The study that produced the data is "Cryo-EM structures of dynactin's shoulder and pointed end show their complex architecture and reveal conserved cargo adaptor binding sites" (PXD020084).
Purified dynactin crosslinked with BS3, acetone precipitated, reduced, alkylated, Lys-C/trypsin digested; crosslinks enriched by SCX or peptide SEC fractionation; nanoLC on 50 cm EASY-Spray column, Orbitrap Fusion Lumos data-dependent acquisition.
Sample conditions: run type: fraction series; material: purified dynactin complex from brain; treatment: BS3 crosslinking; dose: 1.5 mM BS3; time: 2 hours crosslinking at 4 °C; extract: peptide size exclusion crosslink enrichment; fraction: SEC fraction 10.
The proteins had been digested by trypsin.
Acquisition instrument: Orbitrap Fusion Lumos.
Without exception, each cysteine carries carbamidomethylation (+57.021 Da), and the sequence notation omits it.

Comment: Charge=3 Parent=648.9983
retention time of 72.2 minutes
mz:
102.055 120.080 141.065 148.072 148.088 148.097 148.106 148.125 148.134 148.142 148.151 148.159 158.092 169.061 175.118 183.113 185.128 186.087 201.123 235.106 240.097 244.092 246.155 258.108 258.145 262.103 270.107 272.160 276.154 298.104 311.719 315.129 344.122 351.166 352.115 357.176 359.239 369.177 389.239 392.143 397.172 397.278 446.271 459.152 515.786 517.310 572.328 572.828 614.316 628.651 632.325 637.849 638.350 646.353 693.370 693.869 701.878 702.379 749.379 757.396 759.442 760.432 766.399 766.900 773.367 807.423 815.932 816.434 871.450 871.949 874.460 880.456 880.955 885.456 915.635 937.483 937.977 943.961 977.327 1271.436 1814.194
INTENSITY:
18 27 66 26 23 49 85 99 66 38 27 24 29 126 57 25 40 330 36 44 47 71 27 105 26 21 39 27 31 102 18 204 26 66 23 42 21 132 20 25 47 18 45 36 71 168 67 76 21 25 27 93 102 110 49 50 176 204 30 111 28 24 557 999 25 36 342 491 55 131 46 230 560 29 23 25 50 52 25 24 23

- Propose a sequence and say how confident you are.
  ANEVEQMIRDLEASIAR [very strong]

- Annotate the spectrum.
  Imm-E = 102.055 | a2 = 158.092 | b2-NH3 = 169.061 | y1 = 175.118 | internal SI-H2O = 183.113 | internal IA = 185.128 | b2 = 186.087 | internal SI = 201.123 | internal EQ-H2O = 240.097 | internal NE = 244.092 | y2 = 246.155 | internal EQ = 258.108 | internal ASI = 272.160 | b3-NH3 = 298.104 | b3 = 315.129 | internal VEQ = 357.176 | y3 = 359.239 | b4-NH3 = 397.172 | y4 = 446.271 | y9++ = 515.786 | y5 = 517.310 | y10++ = 572.328 | y10++ isotope = 572.828 | y11++ = 637.849 | y11++ isotope = 638.350 | y6 = 646.353 | y12-NH3++ = 693.370 | y12-NH3++ isotope = 693.869 | y12++ = 701.878 | y12++ isotope = 702.379 | y13-H2O++ = 757.396 | y7 = 759.442 | y13++ = 766.399 | y13++ isotope = 766.900 | y14-NH3++ = 807.423 | y14++ = 815.932 | y14++ isotope = 816.434 | y15-H2O++ = 871.450 | y15-NH3++ = 871.949 | y8 = 874.460 | y15++ = 880.456 | y16++ = 937.483 | y16++ isotope = 937.977